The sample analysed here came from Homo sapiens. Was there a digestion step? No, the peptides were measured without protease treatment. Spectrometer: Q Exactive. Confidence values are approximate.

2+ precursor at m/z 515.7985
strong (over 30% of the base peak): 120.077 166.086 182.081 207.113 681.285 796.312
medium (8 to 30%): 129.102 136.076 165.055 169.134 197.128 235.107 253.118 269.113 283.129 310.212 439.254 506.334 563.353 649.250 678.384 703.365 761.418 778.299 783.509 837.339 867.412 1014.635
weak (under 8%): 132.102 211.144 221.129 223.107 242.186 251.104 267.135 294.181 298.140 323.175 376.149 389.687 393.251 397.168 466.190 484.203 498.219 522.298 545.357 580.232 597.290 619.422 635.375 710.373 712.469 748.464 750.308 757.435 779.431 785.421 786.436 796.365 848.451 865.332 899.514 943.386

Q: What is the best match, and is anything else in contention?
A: LPVPVLETY
Match confidence: 99%
Could also be: n/a

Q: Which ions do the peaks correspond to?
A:
m/z 136.08: imm. Y
m/z 182.08: y1
m/z 211.14: b2
m/z 283.13: y2
m/z 310.21: b3
m/z 506.33: b5
m/z 619.42: b6
m/z 703.37: y6-H2O
m/z 748.46: b7

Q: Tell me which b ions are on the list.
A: b2, b3, b5, b6 and b7.

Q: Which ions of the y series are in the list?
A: y1 and y2.

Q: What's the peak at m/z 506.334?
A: Ion b5 is the peak at m/z 506.334: the first 5 residues (LPVPV), charge 1+.